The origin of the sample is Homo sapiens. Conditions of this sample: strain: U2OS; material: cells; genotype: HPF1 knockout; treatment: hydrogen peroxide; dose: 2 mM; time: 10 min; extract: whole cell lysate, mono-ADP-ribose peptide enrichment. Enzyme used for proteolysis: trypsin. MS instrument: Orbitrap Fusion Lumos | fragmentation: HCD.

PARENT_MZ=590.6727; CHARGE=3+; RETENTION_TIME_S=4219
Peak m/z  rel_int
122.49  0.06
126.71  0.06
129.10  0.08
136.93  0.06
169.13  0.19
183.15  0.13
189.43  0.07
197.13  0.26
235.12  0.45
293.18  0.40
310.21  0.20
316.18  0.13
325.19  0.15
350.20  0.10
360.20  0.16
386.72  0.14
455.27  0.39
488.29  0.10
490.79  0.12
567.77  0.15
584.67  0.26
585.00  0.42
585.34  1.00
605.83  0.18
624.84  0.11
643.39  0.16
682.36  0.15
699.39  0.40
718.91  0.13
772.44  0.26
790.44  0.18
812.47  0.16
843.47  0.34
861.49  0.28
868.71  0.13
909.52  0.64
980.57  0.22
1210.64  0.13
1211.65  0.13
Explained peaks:
- 360.20: y3
- 488.29: y4
- 585.34: y5
- 293.18: y5 2+
- 699.39: y6
- 350.20: y6 2+
- 812.47: y7
- 909.52: y8
- 455.27: y8 2+
- 980.57: y9
- 490.79: y9 2+
- 1210.64: y11
- 605.83: y11 2+
- 718.91: y13 2+
- 235.12: b2
- 790.44: b7
- 861.49: b8
- 682.36: y6-NH3
- 316.18: b3-H2O
- 643.39: b6-H2O
- 772.44: b7-H2O
- 386.72: b7-H2O 2+
- 843.47: b8-H2O
- 584.67: p-H2O 3+
- 585.00: p-NH3 3+
- 169.13: PV-CO internal
- 197.13: PV internal
- 310.21: PVL internal
- 325.19: PLN internal
- 1211.65: y11 M+1
Proposed sequence: HPVLLTEAPLNPKANR
Est. probability: 0.99
Intensity explained: 90%; Bonds covered: 10 of 15; Observed mass: 1768.996 Da; Order not shown by the fragments: H1-P2, T6-E7, A14-R16